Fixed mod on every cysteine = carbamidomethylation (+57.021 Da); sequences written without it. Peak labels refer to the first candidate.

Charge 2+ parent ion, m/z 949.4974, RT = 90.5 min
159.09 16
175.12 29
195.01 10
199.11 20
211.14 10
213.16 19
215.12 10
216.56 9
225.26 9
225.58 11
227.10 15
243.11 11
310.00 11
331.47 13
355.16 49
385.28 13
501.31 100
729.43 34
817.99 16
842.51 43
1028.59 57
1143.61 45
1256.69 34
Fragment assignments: 175.12 (y1+), 501.31 (y5+), 729.43 (y7+), 842.51 (y8+), 1028.59 (y9+), 1143.61 (y10+), 1256.69 (y11+), 199.11 (internal-TP), 227.10 (internal-PE), 355.16 (internal-PEQ), 159.09 (imm. W)
Leading candidate: WTPEQLDWIIDGAVVR, 90%
Mods: none; Elemental formula: C88H132N22O25; Precursor mass error: +3.6 ppm; Share of listed intensity explained: 76%; Backbone bonds with an ion: 7 of 15; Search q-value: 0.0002; Organism: Madurella mycetomatis; Stretches of unproven order: W1-Q5, I10-D11, G12-V15

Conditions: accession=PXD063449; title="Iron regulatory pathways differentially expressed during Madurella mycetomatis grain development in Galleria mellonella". Sample source (organism): Madurella mycetomatis. Sample details: strain: MM55; material: mycelia; treatment: iron limitation; time: 7 days; medium: iron-deplete yeast nitrogen base with glucose and glutamine, pH 6.5; extract: SDS lysate, FASP tryptic digest. For digestion, trypsin was used. These are HCD spectra acquired on Q Exactive.